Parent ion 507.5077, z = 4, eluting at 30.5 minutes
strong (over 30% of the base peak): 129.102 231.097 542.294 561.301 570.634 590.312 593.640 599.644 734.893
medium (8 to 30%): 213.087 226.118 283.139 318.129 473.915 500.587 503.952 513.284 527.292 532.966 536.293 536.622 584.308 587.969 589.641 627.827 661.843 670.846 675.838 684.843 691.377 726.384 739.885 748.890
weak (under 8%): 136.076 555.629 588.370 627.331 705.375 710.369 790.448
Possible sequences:
1. GDKKNYRGFYNRPLSPD, toss-up
Fragment matches:
m/z 231.10: y2
m/z 599.64: b15 3+
m/z 570.63: b14 3+
m/z 213.09: y2-H2O
m/z 500.59: b12 3+
m/z 283.14: b3-H2O
m/z 318.13: y3
m/z 136.08: immonium Y

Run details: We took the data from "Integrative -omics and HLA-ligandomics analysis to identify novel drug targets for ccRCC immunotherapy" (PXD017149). The sample was sourced from Homo sapiens. Sample details: material: tumor tissue; clinical group: clear cell renal cell carcinoma; extract: HLA class II peptides (Tü39 and L243 immunoprecipitation). The spectra come from peptides that were not subjected to protease digestion. Data were collected with HCD fragmentation on LTQ Orbitrap.